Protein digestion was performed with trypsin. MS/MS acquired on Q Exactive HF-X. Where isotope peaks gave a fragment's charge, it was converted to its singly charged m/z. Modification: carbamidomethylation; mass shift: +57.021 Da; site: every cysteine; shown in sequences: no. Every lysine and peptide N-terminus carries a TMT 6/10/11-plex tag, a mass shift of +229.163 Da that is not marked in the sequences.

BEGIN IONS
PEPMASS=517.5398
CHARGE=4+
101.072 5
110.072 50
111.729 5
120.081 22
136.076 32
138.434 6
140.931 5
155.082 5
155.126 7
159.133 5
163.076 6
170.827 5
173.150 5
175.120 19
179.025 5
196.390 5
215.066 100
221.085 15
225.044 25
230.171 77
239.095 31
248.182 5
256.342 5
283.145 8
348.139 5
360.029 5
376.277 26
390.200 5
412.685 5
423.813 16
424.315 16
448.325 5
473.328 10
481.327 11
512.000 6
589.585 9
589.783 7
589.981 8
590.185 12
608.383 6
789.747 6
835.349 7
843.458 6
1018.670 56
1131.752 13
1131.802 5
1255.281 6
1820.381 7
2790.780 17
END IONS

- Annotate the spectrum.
  376.277: y1, 423.813: y3^2, 481.327: y4^2, 1018.670: y5, 1131.752: y6, 390.200: b1, 835.349: b5, 230.171: whole tag, 424.315: y3^2+i

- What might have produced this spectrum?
  CNTDDTIGDLKK
Assignment confidence: 0.99

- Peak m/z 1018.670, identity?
  m/z 1018.670 is identified as y5, representing the last 5 residues (GDLKK), charge 1+.

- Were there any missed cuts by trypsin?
  1 left uncut: after K11.

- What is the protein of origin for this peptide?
  Ubiquitin-like protein 5 (UBL5, Q9BZL1), residues 18 to 29.

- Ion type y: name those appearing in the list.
  y1, y3, y4, y5 and y6.